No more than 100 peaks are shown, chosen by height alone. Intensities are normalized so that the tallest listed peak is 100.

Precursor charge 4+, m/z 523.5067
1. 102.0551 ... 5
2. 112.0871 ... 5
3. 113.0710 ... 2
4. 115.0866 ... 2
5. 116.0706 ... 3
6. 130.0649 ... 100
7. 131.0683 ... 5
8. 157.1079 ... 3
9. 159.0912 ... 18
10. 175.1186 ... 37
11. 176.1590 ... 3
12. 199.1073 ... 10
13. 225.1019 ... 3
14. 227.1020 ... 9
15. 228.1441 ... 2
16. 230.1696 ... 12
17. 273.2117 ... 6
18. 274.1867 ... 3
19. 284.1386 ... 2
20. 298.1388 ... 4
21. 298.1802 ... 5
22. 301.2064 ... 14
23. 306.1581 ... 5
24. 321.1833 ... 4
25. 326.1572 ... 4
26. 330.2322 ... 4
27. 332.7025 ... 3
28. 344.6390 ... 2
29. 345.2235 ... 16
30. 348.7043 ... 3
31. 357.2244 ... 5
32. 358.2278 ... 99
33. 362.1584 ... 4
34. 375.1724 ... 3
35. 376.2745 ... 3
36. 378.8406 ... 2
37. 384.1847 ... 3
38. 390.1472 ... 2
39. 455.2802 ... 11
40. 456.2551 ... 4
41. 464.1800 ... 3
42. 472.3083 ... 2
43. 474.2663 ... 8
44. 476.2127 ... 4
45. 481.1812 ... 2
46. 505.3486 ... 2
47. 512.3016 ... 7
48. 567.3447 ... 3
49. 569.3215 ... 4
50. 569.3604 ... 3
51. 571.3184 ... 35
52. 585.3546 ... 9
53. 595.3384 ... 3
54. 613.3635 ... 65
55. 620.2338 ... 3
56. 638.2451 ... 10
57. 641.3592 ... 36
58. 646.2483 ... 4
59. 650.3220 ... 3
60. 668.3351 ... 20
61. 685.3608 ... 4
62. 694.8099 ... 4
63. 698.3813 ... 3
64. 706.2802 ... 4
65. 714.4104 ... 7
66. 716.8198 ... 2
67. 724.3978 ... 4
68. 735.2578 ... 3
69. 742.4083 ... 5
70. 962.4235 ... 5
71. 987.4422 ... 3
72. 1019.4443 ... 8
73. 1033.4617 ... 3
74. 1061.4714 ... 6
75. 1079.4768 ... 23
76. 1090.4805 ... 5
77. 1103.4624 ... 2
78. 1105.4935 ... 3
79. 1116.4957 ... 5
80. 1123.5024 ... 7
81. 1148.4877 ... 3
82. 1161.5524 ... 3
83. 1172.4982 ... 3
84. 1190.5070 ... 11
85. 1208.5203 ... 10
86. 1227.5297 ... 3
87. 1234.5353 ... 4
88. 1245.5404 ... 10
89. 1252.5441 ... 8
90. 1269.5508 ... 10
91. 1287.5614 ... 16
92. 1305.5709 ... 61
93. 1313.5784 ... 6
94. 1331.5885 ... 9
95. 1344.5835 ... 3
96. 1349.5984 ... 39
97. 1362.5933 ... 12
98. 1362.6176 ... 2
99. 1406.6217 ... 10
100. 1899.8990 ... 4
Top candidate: [TMT6plex]-AGPWTPEATVENPEAVR and a calcium ion in place of two protons (+37.947 Da), position not fixed by the fragments
Confidence in the match: 90%
Protein match: Hcy-binding domain-containing protein (NEMVEDRAFT_v1g236455, A7RLS1)
Position in protein: 35-51
Species: Nematostella vectensis
Measured neutral mass: 2089.998 Da
Ion assignments: 175.1186 y1 | 274.1867 y2 | 345.2235 y3 | 474.2663 y4 | 571.3184 y5 | 685.3608 y6 | 476.2127 y8(2+) | 1123.5024 y10 | 1252.5441 y11 | 1349.5984 y12 | 301.2064 b1 | 358.2278 b2 | 455.2802 b3 | 641.3592 b4 | 742.4083 b5 | 157.1079 y1-H2O | 456.2551 y4-H2O | 668.3351 y6-NH3 | 1105.4935 y10-H2O | 1234.5353 y11-H2O | 1331.5885 y12-H2O | 716.8198 y13-H2O(2+) | 724.3978 b5-H2O | 273.2117 a1 | 330.2322 a2 | 613.3635 a4 | 714.4104 a5 | 199.1073 int. TP | 227.1020 int. PE | 284.1386 int. PW | 298.1388 int. PEA | 102.0551 imm E | 112.0871 imm R-NH3 | 159.0912 imm W | 230.1696 cleaved tag

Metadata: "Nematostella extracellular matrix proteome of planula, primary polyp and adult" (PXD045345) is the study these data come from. The biological material was derived from Nematostella vectensis. Sample details: material: decellularized mesoglea (extracellular matrix). The digest was prepared with trypsin. Instrument used: Q Exactive.